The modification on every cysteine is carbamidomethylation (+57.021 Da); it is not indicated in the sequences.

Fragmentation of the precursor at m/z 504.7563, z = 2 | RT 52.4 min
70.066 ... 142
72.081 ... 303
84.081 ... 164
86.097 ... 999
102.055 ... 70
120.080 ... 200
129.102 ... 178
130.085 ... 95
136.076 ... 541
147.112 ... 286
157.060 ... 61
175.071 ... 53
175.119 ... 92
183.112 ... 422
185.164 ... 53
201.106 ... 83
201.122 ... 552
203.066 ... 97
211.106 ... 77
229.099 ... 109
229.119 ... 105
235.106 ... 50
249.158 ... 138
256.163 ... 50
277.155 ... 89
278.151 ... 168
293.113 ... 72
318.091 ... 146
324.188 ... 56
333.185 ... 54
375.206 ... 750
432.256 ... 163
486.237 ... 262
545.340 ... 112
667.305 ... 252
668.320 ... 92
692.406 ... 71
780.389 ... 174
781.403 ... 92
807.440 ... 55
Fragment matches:
147.112  y1+ +K
278.151  y2+ +M
375.206  y3+ +P
667.305  y5+ +YE
780.389  y6+ +L
229.119  b2+ +EV
129.102  y1-H2O+
130.085  y1-NH3+
486.237  y4-H2O+
211.106  b2-H2O+
324.188  b3-H2O+
102.055  a1+
201.122  a2+
201.106  internal-PM-CO
229.099  internal-PM
249.158  internal-LY-CO
277.155  internal-LY
293.113  internal-YE
70.066  P immonium
72.081  V immonium
84.081  K-NH3 immonium
86.097  L/I immonium
136.076  Y immonium
Interpretation: EVLYEPMK
Probability: 99%
Lower-ranked matches: n/a
Modified residues: none; Monoisotopic mass: 1007.4998 Da; Precursor mass error: -1.7 ppm; Intensity explained: 75%; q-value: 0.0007; Protein: Peroxisomal membrane protein import receptor PEX19 (PEX19, Q07418); Location: 223-230; Taxon: Saccharomyces cerevisiae; Observed mass: 1007.498 Da; Order not shown by the fragments: E1-V2, Y4-E5

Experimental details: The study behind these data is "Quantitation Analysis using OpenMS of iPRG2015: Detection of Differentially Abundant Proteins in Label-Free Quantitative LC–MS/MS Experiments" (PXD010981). Organism: Saccharomyces cerevisiae. Conditions of this sample: strain: S288c (ATCC 204508); material: tryptic digest of whole cells with spiked-in protein digests; spike-in mixture: sample 1. Proteolysis was carried out with trypsin. The measurements used Q Exactive as the mass spectrometer and HCD for fragmentation.